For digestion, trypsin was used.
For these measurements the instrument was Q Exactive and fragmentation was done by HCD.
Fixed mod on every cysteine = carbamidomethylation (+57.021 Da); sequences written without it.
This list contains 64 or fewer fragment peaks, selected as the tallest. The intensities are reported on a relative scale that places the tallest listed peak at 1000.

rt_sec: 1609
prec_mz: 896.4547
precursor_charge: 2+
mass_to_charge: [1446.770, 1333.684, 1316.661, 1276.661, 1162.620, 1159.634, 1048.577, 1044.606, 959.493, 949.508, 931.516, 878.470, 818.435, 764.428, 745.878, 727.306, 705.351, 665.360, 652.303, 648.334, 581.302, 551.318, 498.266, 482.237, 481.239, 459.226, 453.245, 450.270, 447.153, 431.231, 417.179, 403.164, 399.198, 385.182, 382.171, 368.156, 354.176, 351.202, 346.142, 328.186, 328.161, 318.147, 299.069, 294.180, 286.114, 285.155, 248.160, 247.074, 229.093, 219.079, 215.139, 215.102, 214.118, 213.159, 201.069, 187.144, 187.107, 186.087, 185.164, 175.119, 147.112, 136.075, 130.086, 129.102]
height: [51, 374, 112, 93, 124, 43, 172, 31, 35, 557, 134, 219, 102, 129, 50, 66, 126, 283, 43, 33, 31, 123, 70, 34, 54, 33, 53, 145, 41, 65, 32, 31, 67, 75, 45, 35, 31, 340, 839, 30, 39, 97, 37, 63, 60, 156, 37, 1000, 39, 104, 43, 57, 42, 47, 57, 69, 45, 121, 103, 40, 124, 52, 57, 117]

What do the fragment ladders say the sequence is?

Converting the precursor at m/z 896.4547 (2+) to neutral mass gives 1790.895 Da.

y ions read from the C-terminal end; the starting point is water plus a proton (19.018):
y1 147.112: +128.094 = K
y2 294.180: +147.068 = F
y3 351.202: +57.022 = G
y4 450.270: +99.068 = V
y5 551.318: +101.048 = T
y6 665.360: +114.042 = N
y7 764.428: +99.068 = V
y8 878.470: +114.042 = N
y9 949.508: +71.038 = A
y10 1048.577: +99.069 = V
y11 1162.620: +114.043 = N
y12 1276.661: +114.041 = N
y13 1333.684: +57.023 = G
y14 1446.770: +113.086 = L/I
What remains between the final y ion and the whole peptide (MH+)? 345.13 = an open gap

b series | from N-terminus | start H+ (1.007):
b2 247.074: +246.067 = a gap that may be D + M (this step gives no order)
b3 346.142: +99.068 = V
b4 459.226: +113.084 = L/I

Result: <gap 246.067>VLGNNVANVNTVGFK, incomplete where a mass is shown. Any L could be I.

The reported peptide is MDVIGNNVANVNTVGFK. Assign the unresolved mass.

The gap of 246.067 is MD, calculated 246.067.
The whole peptide comes to 1790.899 Da, against 1790.895 measured.

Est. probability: 99%
Fragment ions: b2 (247.074), b3 (346.142), y9 (949.508), y13 (1333.684), y3 (351.202), y6 (665.360), y8 (878.470), y10 (1048.577), int(IGN) (285.155), y4 (450.270), y7 (764.428), y11 (1162.620), y1 (147.112), y5 (551.318), int(AN) (186.087), y1-H2O (129.102), y13-NH3 (1316.661), a2 (219.079), int(VI-CO) (185.164), a3 (318.147), y12 (1276.661), int(GNNV) (385.182), int(IGNN) (399.198), b7-NH3 (727.306), a4 (431.231), y2 (294.180), int(GNN) (286.114), y1-NH3 (130.086), int(DV) (215.102), y14 (1446.770), int(VI) (213.159), int(DV-CO) (187.107), int(NV) (214.118), int(NNV) (328.161), int(NN) (229.093), b4 (459.226), y6-NH3 (648.334), int(DVI) (328.186)